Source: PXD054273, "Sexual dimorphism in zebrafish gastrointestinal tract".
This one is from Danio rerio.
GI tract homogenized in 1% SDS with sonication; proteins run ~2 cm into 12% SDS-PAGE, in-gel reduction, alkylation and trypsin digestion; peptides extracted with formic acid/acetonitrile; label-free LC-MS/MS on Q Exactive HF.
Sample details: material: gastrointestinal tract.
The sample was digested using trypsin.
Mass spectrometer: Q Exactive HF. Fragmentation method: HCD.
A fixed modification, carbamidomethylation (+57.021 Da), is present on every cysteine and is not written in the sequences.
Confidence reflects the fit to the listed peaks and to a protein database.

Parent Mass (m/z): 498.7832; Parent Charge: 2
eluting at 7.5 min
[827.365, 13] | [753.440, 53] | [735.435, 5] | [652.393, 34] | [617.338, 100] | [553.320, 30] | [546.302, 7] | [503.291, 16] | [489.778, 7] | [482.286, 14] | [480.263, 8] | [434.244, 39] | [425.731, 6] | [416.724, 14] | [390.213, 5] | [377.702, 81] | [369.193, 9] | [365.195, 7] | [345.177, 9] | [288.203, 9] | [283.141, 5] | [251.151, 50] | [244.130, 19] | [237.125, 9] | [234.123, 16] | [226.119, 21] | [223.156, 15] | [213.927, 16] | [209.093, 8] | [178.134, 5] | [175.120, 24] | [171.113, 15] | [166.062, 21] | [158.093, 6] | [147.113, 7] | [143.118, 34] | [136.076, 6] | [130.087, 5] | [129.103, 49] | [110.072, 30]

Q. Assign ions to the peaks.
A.
y1	175.120
y4	482.286
y5	553.320
y6	652.393
y7	753.440
b2	244.130
b3	345.177
y1-17	158.093
y7-18	735.435
b2-18	226.119
prec-18^2	489.778
H immonium	110.072

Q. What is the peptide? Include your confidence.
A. DKTVALGHR 99%